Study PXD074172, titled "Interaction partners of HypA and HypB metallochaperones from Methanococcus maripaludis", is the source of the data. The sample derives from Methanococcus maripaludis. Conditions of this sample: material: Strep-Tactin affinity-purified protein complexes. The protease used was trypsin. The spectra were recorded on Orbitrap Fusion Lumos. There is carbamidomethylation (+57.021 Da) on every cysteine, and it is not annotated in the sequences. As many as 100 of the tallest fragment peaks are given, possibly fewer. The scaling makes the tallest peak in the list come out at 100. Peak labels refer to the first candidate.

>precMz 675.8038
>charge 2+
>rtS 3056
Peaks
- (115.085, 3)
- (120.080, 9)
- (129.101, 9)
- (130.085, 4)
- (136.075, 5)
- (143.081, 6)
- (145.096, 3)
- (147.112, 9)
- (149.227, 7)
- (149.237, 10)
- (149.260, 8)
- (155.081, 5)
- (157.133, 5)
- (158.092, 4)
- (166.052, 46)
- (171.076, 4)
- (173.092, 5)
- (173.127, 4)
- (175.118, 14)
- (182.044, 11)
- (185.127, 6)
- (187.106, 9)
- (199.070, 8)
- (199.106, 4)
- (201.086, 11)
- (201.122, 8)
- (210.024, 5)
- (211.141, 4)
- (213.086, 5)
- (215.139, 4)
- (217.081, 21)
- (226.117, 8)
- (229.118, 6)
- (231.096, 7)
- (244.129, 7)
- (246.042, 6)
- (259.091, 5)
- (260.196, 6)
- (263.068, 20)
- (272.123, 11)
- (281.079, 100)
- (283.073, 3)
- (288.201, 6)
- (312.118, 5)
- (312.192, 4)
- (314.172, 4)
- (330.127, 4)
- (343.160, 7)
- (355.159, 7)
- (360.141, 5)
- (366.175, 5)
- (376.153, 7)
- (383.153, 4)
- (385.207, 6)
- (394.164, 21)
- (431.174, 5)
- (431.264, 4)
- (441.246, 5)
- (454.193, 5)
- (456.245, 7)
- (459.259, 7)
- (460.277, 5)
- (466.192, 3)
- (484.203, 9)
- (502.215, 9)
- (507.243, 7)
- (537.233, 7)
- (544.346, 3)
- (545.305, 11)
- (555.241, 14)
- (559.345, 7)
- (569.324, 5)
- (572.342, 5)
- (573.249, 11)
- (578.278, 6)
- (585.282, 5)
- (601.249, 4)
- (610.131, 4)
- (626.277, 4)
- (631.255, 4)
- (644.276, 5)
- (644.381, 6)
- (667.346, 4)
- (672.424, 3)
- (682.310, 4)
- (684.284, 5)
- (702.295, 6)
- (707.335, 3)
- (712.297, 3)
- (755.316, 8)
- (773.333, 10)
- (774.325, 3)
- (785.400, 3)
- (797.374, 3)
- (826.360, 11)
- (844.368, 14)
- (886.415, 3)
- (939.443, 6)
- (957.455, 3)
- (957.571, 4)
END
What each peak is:
- 115.085: a2
- 143.081: b2
- 145.096: int. AT-CO
- 155.081: int. AT-H2O
- 157.133: int. AL-CO
- 166.052: y1
- 173.092: int. AT
- 185.127: int. AL
- 201.086: int. EA
- 201.122: int. ID-CO
- 213.086: int. TE-H2O
- 217.081: y2-CH4SO
- 226.117: b3-H2O
- 229.118: int. ID
- 231.096: int. TE
- 244.129: b3
- 259.091: int. EE
- 263.068: y2-H2O
- 272.123: int. EAA
- 281.079: y2
- 312.118: int. EEA-H2O
- 314.172: int. EAL
- 330.127: int. EEA
- 343.160: int. AAEA
- 355.159: b4-H2O
- 360.141: int. TEE
- 376.153: y3-H2O
- 385.207: int. AEAL
- 394.164: y3
- 431.174: int. ATEE
- 484.203: b5-H2O
- 502.215: b5
- 507.243: y4
- 555.241: b6-H2O
- 573.249: b6
- 578.278: y5
- 626.277: b7-H2O
- 707.335: y6
- 755.316: b8-H2O
- 773.333: b8
- 785.400: y8-CH4SO
- 826.360: b9-H2O
- 844.368: b9
- 939.443: b10-H2O
- 957.455: b10
ID: AATEEAAEALIDM[Oxidation]
Assignment confidence: secure
Modifications: oxidation on M13
Calculated monoisotopic mass: 1349.6021 Da
Precursor mass error: -6.7 ppm
Share of listed intensity explained: 61%
Backbone bonds with an ion: 10 of 12
Observed mass: 1349.593 Da
Stretches of unproven order: none